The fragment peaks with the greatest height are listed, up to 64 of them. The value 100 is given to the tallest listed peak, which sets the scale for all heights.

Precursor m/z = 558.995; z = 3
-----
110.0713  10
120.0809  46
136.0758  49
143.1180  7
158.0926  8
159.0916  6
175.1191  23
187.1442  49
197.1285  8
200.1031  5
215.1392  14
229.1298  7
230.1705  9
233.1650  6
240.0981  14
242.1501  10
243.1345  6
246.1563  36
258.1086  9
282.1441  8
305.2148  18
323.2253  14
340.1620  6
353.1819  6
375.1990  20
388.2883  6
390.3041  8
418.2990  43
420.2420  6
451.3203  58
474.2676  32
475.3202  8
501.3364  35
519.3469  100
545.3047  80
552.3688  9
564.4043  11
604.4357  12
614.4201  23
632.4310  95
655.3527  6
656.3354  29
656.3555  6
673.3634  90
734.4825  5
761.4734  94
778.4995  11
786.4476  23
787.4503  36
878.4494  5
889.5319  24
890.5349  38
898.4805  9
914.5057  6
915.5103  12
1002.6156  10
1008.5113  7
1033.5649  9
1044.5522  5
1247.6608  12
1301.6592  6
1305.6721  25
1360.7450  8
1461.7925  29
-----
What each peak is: 158.09 [y1-NH3], 175.12 [y1], 187.14 [internal-TL-CO], 197.13 [internal-TL-H2O], 200.10 [internal-QA], 215.14 [internal-TL], 229.13 [y2-NH3], 240.10 [internal-EQ-H2O], 242.15 [internal-QL], 243.13 [internal-LE], 246.16 [y2], 258.11 [internal-EQ], 305.21 [tag ion], 375.20 [y3], 390.30 [a1], 418.30 [b1], 474.27 [y4], 501.34 [b2-H2O], 519.35 [b2], 545.30 [y5], 604.44 [a3], 614.42 [b3-H2O], 632.43 [b3], 655.35 [y6-H2O], 656.34 [y6-NH3], 673.36 [y6], 761.47 [b4], 786.45 [y7], 889.53 [b5], 914.51 [y8], 1002.62 [b6]
Best match: [TMTpro]-LTLEQLQAVEAR
Posterior probability: 0.99
Could also be: none found
Modified residues: a TMTpro tag on the N-terminus
Calculated mass: 1673.9637 Da
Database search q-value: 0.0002
Neutral mass: 1673.963 Da

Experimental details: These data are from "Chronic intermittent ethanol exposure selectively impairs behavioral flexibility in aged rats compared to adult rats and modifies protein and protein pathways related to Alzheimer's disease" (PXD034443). Material from Rattus norvegicus was analysed. Sample details: material: hippocampus; time: young adult (8 weeks old at start); tmt mix: ethanol gavage and water gavage rats; fraction: 3. The protease here was trypsin. Recorded on Q Exactive HF.